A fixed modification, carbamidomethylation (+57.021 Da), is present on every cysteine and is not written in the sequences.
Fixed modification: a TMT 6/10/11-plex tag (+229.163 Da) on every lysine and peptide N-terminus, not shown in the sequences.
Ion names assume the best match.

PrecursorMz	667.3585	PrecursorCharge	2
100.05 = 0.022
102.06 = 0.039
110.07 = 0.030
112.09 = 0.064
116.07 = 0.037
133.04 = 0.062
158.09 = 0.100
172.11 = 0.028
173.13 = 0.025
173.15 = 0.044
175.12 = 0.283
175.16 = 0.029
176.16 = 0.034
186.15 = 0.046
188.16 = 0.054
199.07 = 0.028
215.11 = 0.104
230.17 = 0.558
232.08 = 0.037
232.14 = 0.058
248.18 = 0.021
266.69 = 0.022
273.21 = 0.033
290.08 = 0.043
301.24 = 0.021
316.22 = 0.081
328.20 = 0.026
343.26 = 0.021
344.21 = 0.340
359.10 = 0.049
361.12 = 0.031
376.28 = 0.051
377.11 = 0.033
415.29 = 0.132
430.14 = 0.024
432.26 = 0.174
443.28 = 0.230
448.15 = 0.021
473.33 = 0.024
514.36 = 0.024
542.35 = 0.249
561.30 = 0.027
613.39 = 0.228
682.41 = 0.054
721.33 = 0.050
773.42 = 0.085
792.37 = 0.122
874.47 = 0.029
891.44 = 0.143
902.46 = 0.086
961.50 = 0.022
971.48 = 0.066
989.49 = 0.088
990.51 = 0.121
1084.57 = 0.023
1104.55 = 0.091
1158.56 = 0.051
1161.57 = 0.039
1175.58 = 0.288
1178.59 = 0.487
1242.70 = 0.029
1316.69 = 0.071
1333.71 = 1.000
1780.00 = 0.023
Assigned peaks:
m/z 175.12: y1 +R
m/z 232.14: y2 +G
m/z 432.26: y4 +SI
m/z 561.30: y5 +E
m/z 721.33: y6 +C
m/z 792.37: y7 +A
m/z 891.44: y8 +V
m/z 990.51: y9 +V
m/z 344.21: b1 +N
m/z 443.28: b2 +V
m/z 542.35: b3 +V
m/z 613.39: b4 +A
m/z 773.42: b5 +C
m/z 902.46: b6 +E
m/z 989.49: b7 +S
m/z 158.09: y1-NH3
m/z 215.11: y2-NH3
m/z 328.20: y3-NH3
m/z 971.48: b7-H2O
m/z 1084.57: b8-H2O
m/z 316.22: a1
m/z 415.29: a2
m/z 514.36: a3
m/z 874.47: a6
m/z 961.50: a7
m/z 1333.71: precursor
m/z 232.08: internal AC
m/z 290.08: internal CE
m/z 359.10: internal CES-H2O
m/z 361.12: internal ACE
m/z 377.11: internal CES
m/z 448.15: internal ACES
m/z 102.06: imm E
m/z 112.09: imm R-NH3
m/z 133.04: imm C(cam)
m/z 230.17: intact tag
ID: NVVACESIGR 0.99
Modifications: only the fixed ones | Molecular formula: C52[13C]4H97N16[15N]O18S | Theoretical neutral mass: 1332.7023 Da | Error: +0.1 ppm | Matched intensity: 74% | Backbone bonds with an ion: 9 of 9 | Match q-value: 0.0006 | Source protein: Large ribosomal subunit protein uL18m (MRPL18, Q9H0U6) | Protein positions: 121-130

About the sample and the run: Derived from Homo sapiens. Sample conditions: strain: iPSC line with NKX2-1 GFP and SFTPC tdTomato reporters; material: iPSC-derived alveolar epithelial type 2 cells; genotype: doxycycline-inducible KRAS G12D in AAVS1; extract: whole proteome; tmt mix: doxycycline vs vehicle. The digesting enzyme was trypsin. Measured on Q Exactive HF-X. Processing: isotope clusters collapsed and converted to charge 1; other peaks left as measured.